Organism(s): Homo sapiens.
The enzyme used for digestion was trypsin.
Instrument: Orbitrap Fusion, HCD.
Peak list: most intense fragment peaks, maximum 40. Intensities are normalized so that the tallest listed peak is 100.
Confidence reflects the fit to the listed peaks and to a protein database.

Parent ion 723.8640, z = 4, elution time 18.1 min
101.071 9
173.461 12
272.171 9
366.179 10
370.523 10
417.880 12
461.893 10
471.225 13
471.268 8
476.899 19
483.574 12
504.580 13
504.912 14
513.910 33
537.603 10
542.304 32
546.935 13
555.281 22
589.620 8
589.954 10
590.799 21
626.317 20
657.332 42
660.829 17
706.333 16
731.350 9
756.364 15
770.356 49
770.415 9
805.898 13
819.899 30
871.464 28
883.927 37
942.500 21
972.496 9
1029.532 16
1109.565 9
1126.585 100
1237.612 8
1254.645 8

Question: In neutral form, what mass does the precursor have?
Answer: 2891.427 Da, from (m/z − 1.00728) × 4.

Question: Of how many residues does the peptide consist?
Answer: Residue count: 25.

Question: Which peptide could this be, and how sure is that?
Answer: (tmt)-RDDDGALHAAC(cam)QVQPSATLDAAQPR (99%)

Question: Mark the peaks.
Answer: 101.071 (imm. Q), 272.171 (y2), 366.179 (b4^2), 370.523 (b8^3), 417.880 (b10^3), 471.225 (b11^3), 471.268 (y4), 513.910 (b12^3), 542.304 (y5), 546.935 (b13^3), 555.281 (b8^2), 589.620 (b14^3), 589.954 (b14^3 13C), 590.799 (b9^2), 626.317 (b10^2), 657.332 (y6), 706.333 (b11^2), 731.350 (b4), 770.356 (b12^2), 770.415 (y7), 819.899 (b13^2), 871.464 (y8), 883.927 (b14^2), 942.500 (y9), 972.496 (b7), 1029.532 (y10), 1126.585 (y11), 1237.612 (y12-NH3), 1254.645 (y12)

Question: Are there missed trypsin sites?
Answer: No cut occurred after R1, so the count is 1.

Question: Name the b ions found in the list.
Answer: b4, b7, b8, b9, b10, b11, b12, b13 and b14.

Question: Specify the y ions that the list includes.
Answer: y2, y4, y5, y6, y7, y8, y9, y10, y11 and y12.

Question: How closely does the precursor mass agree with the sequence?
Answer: By calculation the m/z is 723.8610, which means an error of +4.2 ppm.